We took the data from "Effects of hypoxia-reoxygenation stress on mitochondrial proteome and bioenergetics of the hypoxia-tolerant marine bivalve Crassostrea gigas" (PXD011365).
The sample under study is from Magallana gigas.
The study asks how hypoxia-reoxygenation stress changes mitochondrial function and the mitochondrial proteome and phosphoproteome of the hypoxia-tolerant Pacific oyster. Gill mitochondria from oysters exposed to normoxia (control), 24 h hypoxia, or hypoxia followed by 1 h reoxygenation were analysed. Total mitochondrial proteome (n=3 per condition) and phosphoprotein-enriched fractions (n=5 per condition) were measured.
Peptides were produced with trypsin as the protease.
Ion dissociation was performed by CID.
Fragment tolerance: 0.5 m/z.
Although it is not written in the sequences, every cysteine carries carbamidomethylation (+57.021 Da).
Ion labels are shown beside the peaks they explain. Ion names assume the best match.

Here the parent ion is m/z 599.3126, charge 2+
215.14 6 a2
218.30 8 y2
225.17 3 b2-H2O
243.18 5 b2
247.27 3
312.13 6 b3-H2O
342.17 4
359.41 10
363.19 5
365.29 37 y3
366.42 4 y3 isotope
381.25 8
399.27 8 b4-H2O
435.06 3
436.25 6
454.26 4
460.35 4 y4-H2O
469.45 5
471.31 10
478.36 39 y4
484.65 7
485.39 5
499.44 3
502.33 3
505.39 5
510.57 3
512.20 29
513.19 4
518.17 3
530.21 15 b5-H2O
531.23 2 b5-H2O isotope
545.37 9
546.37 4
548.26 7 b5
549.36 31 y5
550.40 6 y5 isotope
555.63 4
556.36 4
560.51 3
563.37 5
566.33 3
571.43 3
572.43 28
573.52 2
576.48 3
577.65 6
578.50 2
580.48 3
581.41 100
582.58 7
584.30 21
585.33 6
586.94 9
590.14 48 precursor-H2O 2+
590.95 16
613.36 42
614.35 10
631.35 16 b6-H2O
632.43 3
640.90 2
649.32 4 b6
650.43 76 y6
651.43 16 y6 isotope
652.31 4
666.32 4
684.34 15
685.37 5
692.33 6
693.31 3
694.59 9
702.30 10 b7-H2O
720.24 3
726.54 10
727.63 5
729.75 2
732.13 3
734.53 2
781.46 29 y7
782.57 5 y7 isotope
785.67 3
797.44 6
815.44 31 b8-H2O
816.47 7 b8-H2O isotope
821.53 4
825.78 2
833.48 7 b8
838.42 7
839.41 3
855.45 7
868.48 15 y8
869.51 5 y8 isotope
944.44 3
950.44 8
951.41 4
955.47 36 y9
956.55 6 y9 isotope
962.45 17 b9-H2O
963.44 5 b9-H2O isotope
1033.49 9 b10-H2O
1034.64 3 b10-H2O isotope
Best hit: ELSSMTALFAK [99%]
PTMs: none
Molecular formula: C53H88N12O17S
Monoisotopic mass: 1196.6111 Da
Mass error: -0.4 ppm
Measured neutral mass: 1196.611 Da